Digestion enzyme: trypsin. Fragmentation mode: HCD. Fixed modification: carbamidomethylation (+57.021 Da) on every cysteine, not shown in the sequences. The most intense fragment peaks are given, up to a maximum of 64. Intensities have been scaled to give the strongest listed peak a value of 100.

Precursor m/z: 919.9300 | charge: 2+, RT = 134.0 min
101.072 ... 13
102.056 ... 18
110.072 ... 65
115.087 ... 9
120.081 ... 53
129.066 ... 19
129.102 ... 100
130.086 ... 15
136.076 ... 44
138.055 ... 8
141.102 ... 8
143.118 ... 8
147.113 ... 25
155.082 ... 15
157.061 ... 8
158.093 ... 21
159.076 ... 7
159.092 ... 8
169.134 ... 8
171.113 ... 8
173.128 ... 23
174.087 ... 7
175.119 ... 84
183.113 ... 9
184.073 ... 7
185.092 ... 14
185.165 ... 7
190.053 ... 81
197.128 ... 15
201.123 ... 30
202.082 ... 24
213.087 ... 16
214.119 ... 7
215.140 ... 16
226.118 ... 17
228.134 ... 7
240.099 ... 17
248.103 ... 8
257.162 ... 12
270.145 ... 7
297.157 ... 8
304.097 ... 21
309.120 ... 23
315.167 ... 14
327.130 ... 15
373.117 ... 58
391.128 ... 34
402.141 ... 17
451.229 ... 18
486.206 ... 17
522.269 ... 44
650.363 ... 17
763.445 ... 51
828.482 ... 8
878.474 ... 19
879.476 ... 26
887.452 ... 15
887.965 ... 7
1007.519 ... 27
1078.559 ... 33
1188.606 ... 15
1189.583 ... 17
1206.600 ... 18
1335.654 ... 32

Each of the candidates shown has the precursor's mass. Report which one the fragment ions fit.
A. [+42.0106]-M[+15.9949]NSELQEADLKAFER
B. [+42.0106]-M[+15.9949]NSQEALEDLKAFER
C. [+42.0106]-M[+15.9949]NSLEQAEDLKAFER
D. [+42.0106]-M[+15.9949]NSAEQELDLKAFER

C, that is, [+42.0106]-M[+15.9949]NSLEQAEDLKAFER.

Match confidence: firm
Peaks accounted for: 175.119 = y1+; 451.229 = y3+; 522.269 = y4+; 650.363 = y5+; 763.445 = y6+; 878.474 = y7+; 1007.519 = y8+; 1078.559 = y9+; 1206.600 = y10+; 1335.654 = y11+; 190.053 = b1+; 304.097 = b2+; 391.128 = b3+; 158.093 = y1-NH3+; 1188.606 = y10-H2O+; 1189.583 = y10-NH3+; 240.099 = b2-CH4SO+; 327.130 = b3-CH4SO+; 373.117 = b3-H2O+; 486.206 = b4-H2O+; 173.128 = SL-CO internal; 174.087 = NS-CO internal; 183.113 = SL-H2O internal; 184.073 = NS-H2O internal; 201.123 = SL internal; 202.082 = NS internal; 297.157 = NSL-H2O internal; 315.167 = NSL internal; 101.072 = immonium Q; 102.056 = immonium E; 120.081 = immonium F